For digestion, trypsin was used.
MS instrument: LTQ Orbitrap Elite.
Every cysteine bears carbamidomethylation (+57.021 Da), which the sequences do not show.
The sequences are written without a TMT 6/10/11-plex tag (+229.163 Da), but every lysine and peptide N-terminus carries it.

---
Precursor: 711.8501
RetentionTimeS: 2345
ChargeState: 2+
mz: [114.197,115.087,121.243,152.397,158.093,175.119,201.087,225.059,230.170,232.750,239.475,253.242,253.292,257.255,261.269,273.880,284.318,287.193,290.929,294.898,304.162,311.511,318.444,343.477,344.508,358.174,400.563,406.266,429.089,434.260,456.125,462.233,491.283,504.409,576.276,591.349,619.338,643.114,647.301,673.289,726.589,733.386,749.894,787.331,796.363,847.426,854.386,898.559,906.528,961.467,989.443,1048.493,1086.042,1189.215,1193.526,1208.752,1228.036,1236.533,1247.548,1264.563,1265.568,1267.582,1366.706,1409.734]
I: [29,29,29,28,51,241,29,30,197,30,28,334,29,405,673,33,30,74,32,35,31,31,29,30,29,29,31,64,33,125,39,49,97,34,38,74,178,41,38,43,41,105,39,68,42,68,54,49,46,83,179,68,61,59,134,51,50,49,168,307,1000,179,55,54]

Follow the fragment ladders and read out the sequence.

The neutral mass of the precursor (m/z 711.8501, 2+) is 1421.686 Da.

Beginning at water plus a proton (19.018), read the y ions from the C-terminus:
y1 175.119: +156.101 = R
y2 304.162: +129.043 = E
y4 462.233: +158.071 = a gap, perhaps A + S, or G + T
y5 576.276: +114.043 = N
y? 989.443: +413.167 = a gap, left open
From the final y ion to the whole peptide (MH+): 433.25 = a gap, perhaps F + G, after taking off the terminal +229.16

b ions: N-terminus first, starting mass one proton (1.007):
b1 287.193: +286.186 = G with the terminal +229.16
b2 434.260: +147.067 = F
b3 491.283: +57.023 = G
b4 619.338: +128.055 = Q
b5 733.386: +114.048 = N
b6 847.426: +114.040 = N
b7 961.467: +114.041 = N
b8 1048.493: +87.026 = S
Delta (MH+ - H2O - last b): 356.19 = a gap, left open

Given the precursor mass, the b ion at 1048.493 and the y ion at 304.162 break bonds that are 71.05 apart: A

So the match is GFGQNNNSAER, and its mass works out to 1421.685 Da.

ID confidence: 0.99
What each peak is: {"158.093": "y1-NH3", "175.119": "y1", "230.170": "whole tag", "287.193": "b1", "304.162": "y2", "358.174": "y3-NH3", "406.266": "a2", "434.260": "b2", "462.233": "y4", "491.283": "b3", "576.276": "y5", "591.349": "a4", "619.338": "b4", "673.289": "y6-NH3", "733.386": "b5", "787.331": "y7-NH3", "847.426": "b6", "961.467": "b7", "989.443": "y9", "1048.493": "b8"}